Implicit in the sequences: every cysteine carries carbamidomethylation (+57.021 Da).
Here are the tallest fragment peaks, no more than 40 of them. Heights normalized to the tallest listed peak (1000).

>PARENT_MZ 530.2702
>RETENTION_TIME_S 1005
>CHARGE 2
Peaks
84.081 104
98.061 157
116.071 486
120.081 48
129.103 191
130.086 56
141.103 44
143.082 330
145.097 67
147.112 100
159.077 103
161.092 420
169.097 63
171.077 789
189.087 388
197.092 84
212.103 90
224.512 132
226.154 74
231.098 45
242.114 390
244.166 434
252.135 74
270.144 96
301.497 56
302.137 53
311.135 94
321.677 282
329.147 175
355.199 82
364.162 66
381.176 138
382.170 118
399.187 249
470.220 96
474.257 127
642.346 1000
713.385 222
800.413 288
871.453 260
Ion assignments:
147.112	y1+ +K
244.166	y2+ +P
474.257	y4+ +TE
642.346	y6+ +PA
321.677	y6++
713.385	y7+ +A
800.413	y8+ +S
871.453	y9+ +A
189.087	b2+ +ST
129.103	y1-H2O+
130.086	y1-NH3+
226.154	y2-H2O+
355.199	y3-H2O+
171.077	b2-H2O+
242.114	b3-H2O+
329.147	b4-H2O+
161.092	a2+
141.103	internal AP-CO
159.077	internal AS
169.097	internal AP
231.098	internal TE
252.135	internal PAT-H2O
270.144	internal PAT
302.137	internal ATE
399.187	internal PATE
84.081	immonium K-NH3
Best hit: STASAPATEPK
Conf.: almost certain, 99%
PTMs: none | Calculated mass: 1058.5244 Da | Error: +1.4 ppm | Cleavages seen: 7 of 10 | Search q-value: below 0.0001 | Order not fixed by the main ion series: S1-T2, P6-A7, T8-E9

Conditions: The origin of the sample is Streptomyces peucetius subsp. caesius. The digestion used trypsin. MS/MS on Q Exactive HF, fragmentation by HCD.